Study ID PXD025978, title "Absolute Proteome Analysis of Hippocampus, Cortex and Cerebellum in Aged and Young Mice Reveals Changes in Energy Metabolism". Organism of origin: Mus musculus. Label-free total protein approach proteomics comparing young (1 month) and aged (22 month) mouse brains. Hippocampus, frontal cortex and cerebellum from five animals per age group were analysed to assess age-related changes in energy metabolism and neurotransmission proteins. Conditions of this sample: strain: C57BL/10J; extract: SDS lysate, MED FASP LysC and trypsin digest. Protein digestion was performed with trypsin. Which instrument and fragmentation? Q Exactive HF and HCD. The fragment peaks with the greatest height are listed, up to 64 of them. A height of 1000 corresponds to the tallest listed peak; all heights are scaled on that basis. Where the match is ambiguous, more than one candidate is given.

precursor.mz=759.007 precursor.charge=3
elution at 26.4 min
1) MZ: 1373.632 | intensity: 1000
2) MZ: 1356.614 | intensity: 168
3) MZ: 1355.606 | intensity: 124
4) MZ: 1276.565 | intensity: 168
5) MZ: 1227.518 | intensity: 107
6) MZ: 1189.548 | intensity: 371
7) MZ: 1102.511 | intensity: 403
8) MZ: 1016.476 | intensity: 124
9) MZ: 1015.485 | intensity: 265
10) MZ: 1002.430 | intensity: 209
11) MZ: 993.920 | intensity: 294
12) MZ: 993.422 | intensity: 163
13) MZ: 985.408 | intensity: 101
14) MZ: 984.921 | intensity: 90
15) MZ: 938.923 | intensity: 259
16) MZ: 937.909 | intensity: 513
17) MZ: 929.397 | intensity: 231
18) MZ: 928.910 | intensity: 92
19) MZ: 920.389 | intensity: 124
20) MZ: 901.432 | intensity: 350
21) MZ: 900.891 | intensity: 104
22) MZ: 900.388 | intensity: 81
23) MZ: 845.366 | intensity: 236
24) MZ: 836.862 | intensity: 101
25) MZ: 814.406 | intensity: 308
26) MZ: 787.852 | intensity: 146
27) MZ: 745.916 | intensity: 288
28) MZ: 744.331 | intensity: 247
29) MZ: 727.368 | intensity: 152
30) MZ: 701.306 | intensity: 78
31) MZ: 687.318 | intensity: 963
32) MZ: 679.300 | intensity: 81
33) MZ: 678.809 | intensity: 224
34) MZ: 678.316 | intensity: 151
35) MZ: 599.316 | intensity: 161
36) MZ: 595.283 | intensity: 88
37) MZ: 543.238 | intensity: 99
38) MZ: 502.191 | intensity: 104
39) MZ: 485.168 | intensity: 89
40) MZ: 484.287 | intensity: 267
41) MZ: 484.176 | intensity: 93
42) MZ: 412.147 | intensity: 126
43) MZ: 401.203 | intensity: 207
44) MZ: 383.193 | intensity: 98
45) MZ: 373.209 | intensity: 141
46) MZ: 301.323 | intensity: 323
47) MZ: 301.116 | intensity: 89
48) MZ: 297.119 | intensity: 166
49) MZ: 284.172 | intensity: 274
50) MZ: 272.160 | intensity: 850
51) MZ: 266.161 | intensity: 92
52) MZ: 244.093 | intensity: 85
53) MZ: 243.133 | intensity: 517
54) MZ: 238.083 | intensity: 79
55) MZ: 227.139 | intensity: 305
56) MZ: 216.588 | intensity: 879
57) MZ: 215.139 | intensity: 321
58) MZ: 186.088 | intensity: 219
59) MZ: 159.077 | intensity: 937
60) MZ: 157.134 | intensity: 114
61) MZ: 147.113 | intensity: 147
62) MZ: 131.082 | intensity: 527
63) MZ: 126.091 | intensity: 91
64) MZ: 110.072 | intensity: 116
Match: SALEGQDSNPSSSNSSQDSLHK (0.99)
PTMs: none
Molecular formula: C89H143N29O41
Cleavages seen: 18 of 21
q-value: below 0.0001
From protein: Liprin-alpha 4 (Ppfia4, B8QI36)
Protein positions: 726-747
Measured neutral mass: 2273.999 Da
Fragment matches: 147.11 y1+; 284.17 y2+; 484.29 y4+; 599.32 y5+; 727.37 y6+; 814.41 y7+; 901.43 y8+; 1015.49 y9+; 1102.51 y10+; 1189.55 y11+; 595.28 y11++; 1276.57 y12+; 1373.63 y13+; 687.32 y13++; 744.33 y14++; 787.85 y15++; 845.37 y16++; 937.91 y18++; 1002.43 y19++; 159.08 b2+; 272.16 b3+; 401.20 b4+; 701.31 b7+; 266.16 y2-H2O+; 543.24 y10-NH3++; 1355.61 y13-H2O+; 1356.61 y13-NH3+; 678.32 y13-H2O++; 678.81 y13-NH3++; 836.86 y16-NH3++; 900.39 y17-H2O++; 900.89 y17-NH3++; 928.91 y18-H2O++; 929.40 y18-NH3++; 993.42 y19-H2O++; 993.92 y19-NH3++; 383.19 b4-H2O+; 131.08 a2+; 373.21 a4+; 186.09 int. GQ; 215.14 int. LE-CO; 243.13 int. LE; 244.09 int. QD; 301.12 int. GQD; 110.07 immonium H